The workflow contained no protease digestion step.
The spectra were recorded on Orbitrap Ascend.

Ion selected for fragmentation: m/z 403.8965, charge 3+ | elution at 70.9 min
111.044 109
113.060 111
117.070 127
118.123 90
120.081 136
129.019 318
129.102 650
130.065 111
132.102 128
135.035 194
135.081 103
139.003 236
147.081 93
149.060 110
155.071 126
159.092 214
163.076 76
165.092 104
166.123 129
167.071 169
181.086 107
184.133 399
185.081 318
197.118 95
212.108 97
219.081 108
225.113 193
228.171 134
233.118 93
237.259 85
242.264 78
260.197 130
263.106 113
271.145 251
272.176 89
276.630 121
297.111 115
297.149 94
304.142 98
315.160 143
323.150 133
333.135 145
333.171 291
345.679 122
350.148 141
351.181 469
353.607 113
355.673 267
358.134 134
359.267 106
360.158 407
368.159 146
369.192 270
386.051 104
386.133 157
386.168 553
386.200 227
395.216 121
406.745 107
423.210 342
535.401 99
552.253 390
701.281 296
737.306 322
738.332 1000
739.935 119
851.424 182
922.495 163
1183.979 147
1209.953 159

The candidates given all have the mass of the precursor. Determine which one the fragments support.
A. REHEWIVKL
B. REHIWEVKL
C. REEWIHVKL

A

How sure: confident, 99%
Fragment ions:
- 132.102: y(1) +L
- 260.197: y(2) +K
- 359.267: y(3) +V
- 423.210: b(3) +REH
- 212.108: b(3)++
- 552.253: b(4) +E
- 276.630: b(4)++
- 738.332: b(5) +W
- 851.424: b(6) +I
- 395.216: a(3)
- 159.092: imm W